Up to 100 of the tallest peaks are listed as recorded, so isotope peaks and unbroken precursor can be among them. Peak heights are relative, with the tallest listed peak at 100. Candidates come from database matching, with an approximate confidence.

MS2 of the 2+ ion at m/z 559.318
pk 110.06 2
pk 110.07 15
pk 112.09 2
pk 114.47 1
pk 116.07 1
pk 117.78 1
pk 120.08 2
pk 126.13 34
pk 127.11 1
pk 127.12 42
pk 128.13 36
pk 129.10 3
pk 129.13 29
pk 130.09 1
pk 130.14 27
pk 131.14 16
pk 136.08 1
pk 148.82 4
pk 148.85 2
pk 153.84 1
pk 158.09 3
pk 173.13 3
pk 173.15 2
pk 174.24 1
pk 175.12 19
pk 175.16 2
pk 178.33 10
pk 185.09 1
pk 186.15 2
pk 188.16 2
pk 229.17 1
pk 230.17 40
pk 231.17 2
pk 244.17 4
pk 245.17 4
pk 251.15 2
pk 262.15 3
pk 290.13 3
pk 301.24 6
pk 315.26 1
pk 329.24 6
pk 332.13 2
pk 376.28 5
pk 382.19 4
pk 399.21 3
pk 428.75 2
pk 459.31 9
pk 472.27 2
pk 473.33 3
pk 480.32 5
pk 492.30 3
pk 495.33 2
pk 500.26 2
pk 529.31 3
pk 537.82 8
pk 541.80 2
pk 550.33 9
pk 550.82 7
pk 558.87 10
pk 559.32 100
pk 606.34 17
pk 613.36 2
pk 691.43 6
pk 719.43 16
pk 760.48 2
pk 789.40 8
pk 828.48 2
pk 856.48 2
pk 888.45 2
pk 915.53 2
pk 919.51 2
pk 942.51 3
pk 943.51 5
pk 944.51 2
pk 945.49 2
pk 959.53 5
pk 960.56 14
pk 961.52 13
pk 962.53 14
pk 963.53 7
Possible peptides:
1) (tmt)-VYNIHSR	99%
Molecular formula: C47[13C]4H81N14[15N]O13 | Calculated monoisotopic mass: 1116.6243 Da | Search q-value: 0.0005 | Protein's organism: Homo sapiens
Marked peaks: 110.07 is immonium H; 112.09 is immonium R-NH3; 126.13 is reporter ion; 127.12 is reporter ion; 128.13 is reporter ion; 129.13 is reporter ion; 130.14 is reporter ion; 131.14 is reporter ion; 136.08 is immonium Y; 158.09 is y1-NH3; 175.12 is y1; 230.17 is intact tag; 231.17 is intact tag iso1; 262.15 is y2; 301.24 is a1; 329.24 is b1; 382.19 is y3-NH3; 399.21 is y3; 428.75 is b5^2; 472.27 is b6^2; 492.30 is b2; 550.82 is prec-NH3^2; 606.34 is b3; 691.43 is a4; 719.43 is b4; 789.40 is y6; 856.48 is b5; 943.51 is b6; 944.51 is b6 iso1

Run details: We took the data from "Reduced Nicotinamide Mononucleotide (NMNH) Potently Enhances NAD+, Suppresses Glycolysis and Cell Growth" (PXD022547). This sample is of Homo sapiens origin. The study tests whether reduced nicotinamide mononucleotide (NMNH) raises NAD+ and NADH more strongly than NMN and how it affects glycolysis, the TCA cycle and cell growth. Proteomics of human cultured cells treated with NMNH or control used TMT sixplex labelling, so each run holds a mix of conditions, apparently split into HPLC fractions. Sample details: material: cultured cells. Protease: trypsin. The measurements used Orbitrap Fusion Lumos as the mass spectrometer and HCD for fragmentation.